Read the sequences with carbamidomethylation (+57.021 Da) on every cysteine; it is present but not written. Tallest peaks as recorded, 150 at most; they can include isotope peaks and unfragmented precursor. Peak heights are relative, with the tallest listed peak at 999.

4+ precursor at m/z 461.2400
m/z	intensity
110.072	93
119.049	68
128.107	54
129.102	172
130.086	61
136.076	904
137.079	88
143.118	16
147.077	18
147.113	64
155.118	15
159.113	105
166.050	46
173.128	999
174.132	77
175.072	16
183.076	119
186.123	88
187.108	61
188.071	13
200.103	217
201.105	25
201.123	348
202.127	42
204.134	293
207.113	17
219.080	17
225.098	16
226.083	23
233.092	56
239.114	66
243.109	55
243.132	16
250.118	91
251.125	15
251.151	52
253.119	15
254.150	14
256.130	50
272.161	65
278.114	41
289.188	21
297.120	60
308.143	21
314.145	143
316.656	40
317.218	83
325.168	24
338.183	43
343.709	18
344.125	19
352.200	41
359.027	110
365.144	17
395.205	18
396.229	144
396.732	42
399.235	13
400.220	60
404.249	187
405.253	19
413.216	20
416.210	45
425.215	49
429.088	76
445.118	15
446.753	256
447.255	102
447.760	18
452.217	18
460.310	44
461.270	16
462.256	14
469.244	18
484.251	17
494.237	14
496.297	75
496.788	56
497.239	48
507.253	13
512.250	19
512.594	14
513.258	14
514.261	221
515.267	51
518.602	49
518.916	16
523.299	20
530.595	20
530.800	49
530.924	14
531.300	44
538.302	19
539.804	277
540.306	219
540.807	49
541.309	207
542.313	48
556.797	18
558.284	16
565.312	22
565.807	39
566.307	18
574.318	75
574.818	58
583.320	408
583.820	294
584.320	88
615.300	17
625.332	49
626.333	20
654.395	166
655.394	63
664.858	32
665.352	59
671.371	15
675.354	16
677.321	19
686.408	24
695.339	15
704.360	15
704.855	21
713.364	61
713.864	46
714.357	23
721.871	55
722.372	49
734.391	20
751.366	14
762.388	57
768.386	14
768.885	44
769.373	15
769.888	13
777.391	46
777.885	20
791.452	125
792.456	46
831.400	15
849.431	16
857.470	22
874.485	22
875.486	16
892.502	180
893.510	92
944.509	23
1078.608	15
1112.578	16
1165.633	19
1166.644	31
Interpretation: TVAQNYSSVTHLHSIGK (0.90)
Mods: none
Chemical formula: C80H128N24O26
Calculated mass: 1840.9432 Da
Precursor error: -6.6 ppm
Intensity explained: 77%
Cleavages seen: 13 of 16
Source protein: Carboxypeptidase M (CPM, P14384)
Organism: Homo sapiens
Peaks accounted for:
imm. H	110.072
y1-H2O+	129.102
y1-NH3+	130.086
imm. Y	136.076
imm. Y isotope	137.079
internal-SS-CO	147.077
y1+	147.113
y3++	159.113
a2+	173.128
a2+ isotope	174.132
internal-SS	175.072
y2-H2O+	186.123
y2-NH3+	187.108
internal-AQ	200.103
internal-AQ isotope	201.105
b2+	201.123
b2+ isotope	202.127
y2+	204.134
internal-HS	225.098
internal-TH	239.114
internal-QN	243.109
internal-NY-CO	250.118
internal-HL	251.151
b3-H2O+	254.150
b3+	272.161
internal-NY	278.114
internal-AQN	314.145
y3+	317.218
internal-VTH	338.183
internal-THL	352.200
internal-NYS	365.144
internal-HSIG	395.205
y7++	396.229
y7++ isotope	396.732
b4+	400.220
y4+	404.249
y4+ isotope	405.253
internal-VAQN	413.216
internal-SVTH	425.215
y8++	446.753
y8++ isotope	447.255
y8++ 2nd isotope	447.760
b5-NH3+	497.239
b5+	514.261
b5+ isotope	515.267
y5-H2O+	523.299
y10-H2O++	530.800
y10-H2O++ isotope	531.300
y10++	539.804
y10++ isotope	540.306
y10++ 2nd isotope	540.807
y11-H2O++	574.318
y11-H2O++ isotope	574.818
y11++	583.320
y11++ isotope	583.820
y11++ 2nd isotope	584.320
y6+	654.395
y6+ isotope	655.394
y12++	664.858
b6+	677.321
y13-NH3++	713.364
y13-NH3++ isotope	713.864
y13++	721.871
y13++ isotope	722.372
y14-NH3++	777.391
y7+	791.452
y7+ isotope	792.456
y8-H2O+	874.485
y8-H2O+ isotope	875.486
y8+	892.502
y8+ isotope	893.510
y10+	1078.608
y11+	1165.633

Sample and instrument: The material is from Homo sapiens. The protein sample was treated with trypsin for digestion. The data were collected using HCD fragmentation.